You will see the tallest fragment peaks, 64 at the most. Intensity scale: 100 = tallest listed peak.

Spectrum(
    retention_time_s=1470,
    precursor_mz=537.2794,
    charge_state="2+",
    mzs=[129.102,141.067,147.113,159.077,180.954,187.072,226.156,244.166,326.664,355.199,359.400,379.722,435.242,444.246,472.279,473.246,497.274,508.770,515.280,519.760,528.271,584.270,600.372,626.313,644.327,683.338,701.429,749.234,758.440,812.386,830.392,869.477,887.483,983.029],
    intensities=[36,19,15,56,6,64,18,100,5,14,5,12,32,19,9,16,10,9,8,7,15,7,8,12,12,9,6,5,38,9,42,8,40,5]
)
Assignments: y1+ +K at 147.113, y2+ +P at 244.166, y4+ +VE at 472.279, y5+ +K at 600.372, y6+ +T at 701.429, y7+ +G at 758.440, y7++ at 379.722, y8+ +E at 887.483, y8++ at 444.246, y9++ +E at 508.770, b2+ +GE at 187.072, b8+ at 830.392, y1-H2O+ at 129.102, y2-H2O+ at 226.156, y3-H2O+ at 355.199, y8-H2O+ at 869.477, y8-H2O++ at 435.242, b6-H2O+ at 584.270, b7-H2O+ at 683.338, b8-H2O+ at 812.386, a2+ at 159.077, precursor-H2O++ at 528.271
Likeliest peptide: GEEGTKVEPK
ID confidence: almost certain, 99%
Alternatives: none
Mods: none
Formula: C45H76N12O18
Calculated monoisotopic mass: 1072.5401 Da
Backbone bonds with an ion: 8 of 9
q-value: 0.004
Peptide ends: one end was not made by the enzyme

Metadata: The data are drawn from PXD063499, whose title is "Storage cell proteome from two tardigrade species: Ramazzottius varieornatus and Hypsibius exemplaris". Species listed for the study: Ramazzottius varieornatus and Hypsibius exemplaris. Two tardigrade species with different desiccation tolerance were compared by proteomics of their isolated storage cells, aiming to identify protein differences that could explain the tolerance disparity. Storage cells were isolated from starved adult animals of each species. Sample conditions: material: storage cells; treatment: starved 48 h. Digestion protease: trypsin. The spectra come from Orbitrap Exploris 480, and fragmentation was by HCD.